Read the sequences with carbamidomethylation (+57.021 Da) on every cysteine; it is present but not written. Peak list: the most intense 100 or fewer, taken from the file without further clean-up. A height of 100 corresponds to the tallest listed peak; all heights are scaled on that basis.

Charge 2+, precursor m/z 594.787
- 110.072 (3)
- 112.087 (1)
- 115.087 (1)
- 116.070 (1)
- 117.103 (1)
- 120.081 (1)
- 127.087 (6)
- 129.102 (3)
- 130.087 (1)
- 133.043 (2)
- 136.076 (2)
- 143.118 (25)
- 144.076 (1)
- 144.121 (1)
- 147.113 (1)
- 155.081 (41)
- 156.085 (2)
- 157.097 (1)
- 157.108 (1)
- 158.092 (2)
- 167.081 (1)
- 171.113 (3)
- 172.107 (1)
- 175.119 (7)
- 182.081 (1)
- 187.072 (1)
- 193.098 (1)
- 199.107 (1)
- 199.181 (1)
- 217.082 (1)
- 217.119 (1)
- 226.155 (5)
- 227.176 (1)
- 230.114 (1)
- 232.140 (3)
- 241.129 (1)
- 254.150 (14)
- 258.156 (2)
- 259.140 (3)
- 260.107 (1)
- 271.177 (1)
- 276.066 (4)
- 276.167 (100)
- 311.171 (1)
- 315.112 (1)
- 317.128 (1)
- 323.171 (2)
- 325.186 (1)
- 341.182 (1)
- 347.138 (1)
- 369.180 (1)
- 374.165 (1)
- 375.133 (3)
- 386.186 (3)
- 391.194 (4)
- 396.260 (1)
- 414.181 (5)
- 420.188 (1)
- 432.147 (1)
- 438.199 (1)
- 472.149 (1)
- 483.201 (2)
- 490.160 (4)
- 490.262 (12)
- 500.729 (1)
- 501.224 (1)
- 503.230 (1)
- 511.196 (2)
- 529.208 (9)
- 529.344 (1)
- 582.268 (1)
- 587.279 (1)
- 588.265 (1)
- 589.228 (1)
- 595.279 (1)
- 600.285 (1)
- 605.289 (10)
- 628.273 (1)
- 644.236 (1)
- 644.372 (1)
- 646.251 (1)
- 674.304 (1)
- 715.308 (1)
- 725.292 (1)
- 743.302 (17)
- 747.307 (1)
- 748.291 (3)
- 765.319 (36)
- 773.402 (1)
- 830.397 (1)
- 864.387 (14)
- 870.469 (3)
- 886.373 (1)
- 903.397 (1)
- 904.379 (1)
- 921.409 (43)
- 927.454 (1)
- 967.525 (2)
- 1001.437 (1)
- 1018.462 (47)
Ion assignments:
175.119 y1
276.167 y2
391.194 y3
490.262 y4
605.289 y5
765.319 y6
864.387 y7
921.409 y8
1018.462 y9
171.113 b2
325.186 b4
157.108 y1-H2O
158.092 y1-NH3
258.156 y2-H2O
259.140 y2-NH3
374.165 y3-NH3
587.279 y5-H2O
588.265 y5-NH3
747.307 y6-H2O
748.291 y6-NH3
903.397 y8-H2O
904.379 y8-NH3
1001.437 y9-NH3
500.729 y9-H2O^2+
143.118 a2
127.087 internal-PG-CO
129.102 internal-GV-CO
155.081 internal-PG
157.097 internal-GV
217.082 internal-DT
254.150 internal-PGV
260.107 internal-VC
276.066 internal-CD
317.128 internal-GVC
375.133 internal-VCD
414.181 internal-PGVC
490.160 internal-CDVD
529.208 internal-PGVCD
628.273 internal-PGVCDV
112.087 immonium R-NH3
133.043 immonium C(cam)
144.121 a2 isotope
156.085 internal-PG isotope
Top hit: GIPGVCDVDTR
ID confidence: 0.99
Explained intensity: 85% | Backbone bonds with an ion: 9 of 10 | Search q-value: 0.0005 | Neutral mass: 1187.559 Da

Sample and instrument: The study's record names Spodoptera frugiperda and Trichoplusia ni. Sample details: strain: Sf21; material: cells; extract: tryptic peptides, high pH reversed-phase prefractionated; method: MaxQuant Andromeda peak list, HCD FTMS. Digestion protease: trypsin. Fragment m/z values are singly charged equivalents where a charge could be assigned, and as recorded otherwise.